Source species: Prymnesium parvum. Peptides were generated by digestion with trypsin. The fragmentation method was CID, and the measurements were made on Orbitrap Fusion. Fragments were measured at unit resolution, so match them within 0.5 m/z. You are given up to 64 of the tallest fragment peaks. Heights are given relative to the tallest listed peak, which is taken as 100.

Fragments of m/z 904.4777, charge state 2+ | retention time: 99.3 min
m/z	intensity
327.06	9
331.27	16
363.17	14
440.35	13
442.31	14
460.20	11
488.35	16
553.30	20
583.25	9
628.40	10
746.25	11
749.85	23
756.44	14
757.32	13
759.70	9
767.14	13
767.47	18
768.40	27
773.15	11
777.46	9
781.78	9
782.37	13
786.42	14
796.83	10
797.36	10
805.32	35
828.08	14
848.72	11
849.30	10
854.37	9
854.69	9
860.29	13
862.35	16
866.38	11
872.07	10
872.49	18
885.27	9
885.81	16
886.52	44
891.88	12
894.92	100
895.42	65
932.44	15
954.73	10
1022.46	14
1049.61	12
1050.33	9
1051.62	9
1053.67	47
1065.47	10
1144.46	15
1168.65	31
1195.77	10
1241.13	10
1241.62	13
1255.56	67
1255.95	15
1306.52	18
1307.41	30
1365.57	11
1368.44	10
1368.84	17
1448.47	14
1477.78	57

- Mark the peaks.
  y3 at 331.27, y4 at 460.20, y7 at 759.70, y9 at 1053.67, y10 at 1168.65, y11 at 1255.56, y12 at 1368.84, y14^2 at 805.32, b3 at 327.06, b4 at 440.35, b5 at 553.30, b9 at 1049.61, b13 at 1477.78, y4-18 at 442.31, y6-17 or y11^2 at 628.40, precursor-18^2 at 895.42

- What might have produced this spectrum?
  VVQLLSDFFNGKEPSK [99%]

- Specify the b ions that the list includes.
  b3, b4, b5, b9 and b13.

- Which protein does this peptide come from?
  Uncharacterized protein (AB1Y20_023726, A0AB34JG77), residues 353 to 368; number of other genes with the same peptide: 5.

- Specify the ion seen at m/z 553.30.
  It is b5 at m/z 553.30: the first 5 residues (VVQLL), charge 1+.

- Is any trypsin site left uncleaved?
  Missed sites: 1, after K12.